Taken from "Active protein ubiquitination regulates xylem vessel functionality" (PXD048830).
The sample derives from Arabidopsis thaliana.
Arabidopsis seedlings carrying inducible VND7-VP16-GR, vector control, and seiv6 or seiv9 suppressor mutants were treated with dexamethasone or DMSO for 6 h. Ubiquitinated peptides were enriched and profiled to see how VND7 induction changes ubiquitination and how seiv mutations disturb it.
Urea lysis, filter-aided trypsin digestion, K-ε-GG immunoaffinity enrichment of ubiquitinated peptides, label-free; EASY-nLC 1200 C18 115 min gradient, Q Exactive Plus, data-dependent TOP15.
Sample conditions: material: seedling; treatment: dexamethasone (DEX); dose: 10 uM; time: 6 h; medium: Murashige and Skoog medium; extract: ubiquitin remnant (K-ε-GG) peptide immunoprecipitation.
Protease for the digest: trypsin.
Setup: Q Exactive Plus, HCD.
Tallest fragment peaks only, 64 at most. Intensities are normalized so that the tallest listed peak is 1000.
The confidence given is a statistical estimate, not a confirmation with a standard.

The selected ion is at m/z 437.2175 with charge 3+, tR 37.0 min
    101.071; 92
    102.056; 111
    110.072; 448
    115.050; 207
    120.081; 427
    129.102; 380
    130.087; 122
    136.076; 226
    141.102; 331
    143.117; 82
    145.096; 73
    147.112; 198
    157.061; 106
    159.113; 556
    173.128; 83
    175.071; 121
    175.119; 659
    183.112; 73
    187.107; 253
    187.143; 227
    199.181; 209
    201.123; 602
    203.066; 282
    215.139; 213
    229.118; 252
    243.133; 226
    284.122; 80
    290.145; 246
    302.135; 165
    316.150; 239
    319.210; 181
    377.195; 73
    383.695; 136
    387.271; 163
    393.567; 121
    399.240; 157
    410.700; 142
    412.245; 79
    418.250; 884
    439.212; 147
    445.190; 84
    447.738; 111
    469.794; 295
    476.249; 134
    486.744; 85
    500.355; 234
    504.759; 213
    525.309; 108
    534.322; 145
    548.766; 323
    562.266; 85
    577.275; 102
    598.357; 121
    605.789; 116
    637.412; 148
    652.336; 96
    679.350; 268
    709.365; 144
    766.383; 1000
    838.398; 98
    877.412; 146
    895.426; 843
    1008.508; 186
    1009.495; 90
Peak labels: immonium E 102.056 | immonium F 120.081 | a2+ 159.113 | y1+ 175.119 | b2+ 187.107 | b3-H2O+ 284.122 | y2+ 290.145 | b3+ 302.135 | internal-SDL 316.150 | y5++ 383.695 | y6-H2O++ 439.212 | internal-SDLE 445.190 | y7++ 504.759 | y8++ 562.266 | y9++ 605.789 | y4+ 679.350 | y5+ 766.383 | y6-H2O+ 877.412 | y6+ 895.426 | y7+ 1008.508
Matches:
- VSDLESK(+114.04)FDR (prob. 0.99)
Formula: C55H88N16O21 | Theoretical neutral mass: 1308.6310 Da | Error: -0.2 ppm | Share of listed intensity explained: 41% | Bond coverage: 8 of 9 | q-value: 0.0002 | Precursor neutral mass: 1308.631 Da | Order not fixed by the main ion series: K7-F8